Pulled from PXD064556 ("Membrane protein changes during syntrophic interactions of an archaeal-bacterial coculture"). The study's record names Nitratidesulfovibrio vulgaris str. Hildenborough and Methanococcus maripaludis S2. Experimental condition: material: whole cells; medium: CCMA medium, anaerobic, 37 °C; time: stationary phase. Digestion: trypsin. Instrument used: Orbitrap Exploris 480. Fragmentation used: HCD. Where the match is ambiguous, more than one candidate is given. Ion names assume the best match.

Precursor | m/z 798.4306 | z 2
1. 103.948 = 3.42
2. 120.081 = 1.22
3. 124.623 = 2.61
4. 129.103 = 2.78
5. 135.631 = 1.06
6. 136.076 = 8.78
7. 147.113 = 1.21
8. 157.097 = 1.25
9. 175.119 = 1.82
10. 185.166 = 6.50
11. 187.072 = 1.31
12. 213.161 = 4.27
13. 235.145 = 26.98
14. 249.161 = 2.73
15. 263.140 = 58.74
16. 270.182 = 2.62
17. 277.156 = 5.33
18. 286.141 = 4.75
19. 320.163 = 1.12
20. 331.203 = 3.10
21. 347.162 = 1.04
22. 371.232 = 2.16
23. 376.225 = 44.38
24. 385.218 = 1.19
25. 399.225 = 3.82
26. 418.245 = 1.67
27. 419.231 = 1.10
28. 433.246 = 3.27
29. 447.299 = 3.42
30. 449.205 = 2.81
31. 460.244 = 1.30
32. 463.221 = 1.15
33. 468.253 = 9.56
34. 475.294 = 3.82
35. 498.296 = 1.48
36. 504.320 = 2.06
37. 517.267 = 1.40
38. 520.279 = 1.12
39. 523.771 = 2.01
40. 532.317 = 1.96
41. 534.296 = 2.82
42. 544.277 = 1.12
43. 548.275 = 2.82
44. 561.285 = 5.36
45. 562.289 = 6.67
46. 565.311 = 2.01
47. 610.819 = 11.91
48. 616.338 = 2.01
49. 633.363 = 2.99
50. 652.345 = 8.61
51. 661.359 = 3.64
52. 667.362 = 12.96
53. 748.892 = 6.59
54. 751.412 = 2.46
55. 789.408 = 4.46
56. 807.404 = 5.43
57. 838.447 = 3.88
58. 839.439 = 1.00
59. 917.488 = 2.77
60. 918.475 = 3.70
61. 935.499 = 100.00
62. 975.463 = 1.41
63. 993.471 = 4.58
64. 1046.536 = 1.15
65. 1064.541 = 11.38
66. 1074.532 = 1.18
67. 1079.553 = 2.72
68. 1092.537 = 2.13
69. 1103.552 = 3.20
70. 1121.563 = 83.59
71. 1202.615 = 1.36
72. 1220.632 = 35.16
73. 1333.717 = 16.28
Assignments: imm. F = 120.081, y1-H2O = 129.103, imm. Y = 136.076, y1 = 147.113, int(VG) = 157.097, int(LV-CO) = 185.166, int(GE) = 187.072, int(LV) = 213.161, a2 = 235.145, int(YL-CO) = 249.161, b2 = 263.140, int(LVG) = 270.182, int(YL) = 277.156, int(VGE) = 286.141, b3 = 376.225, int(LVGE) = 399.225, y3 = 418.245, int(YLVG) = 433.246, a4 = 447.299, y8++ = 468.253, b4 = 475.294, a5 = 504.320, y9-H2O++ = 523.771, b5 = 532.317, y10++ = 561.285, y4 = 565.311, y11++ = 610.819, a6 = 633.363, y5 = 652.345, b6 = 661.359, y12++ = 667.362, y13++ = 748.892, y6 = 751.412, y7 = 838.447, y8-H2O = 917.488, y8-NH3 = 918.475, y8 = 935.499, y9-H2O = 1046.536, y9 = 1064.541, y10-H2O = 1103.552, y10 = 1121.563, y11-H2O = 1202.615, y11 = 1220.632, y12 = 1333.717
Likeliest peptide: VYLVGEPSVSFRDK
How sure: very high, 99%
PTMs: none
Calculated monoisotopic mass: 1594.8355 Da
Explained intensity: 89%
Protein: Transporter, putative (DVU_0766, Q72E13)
Position in protein: 69-82
Species: Nitratidesulfovibrio vulgaris
Precursor neutral mass: 1594.847 Da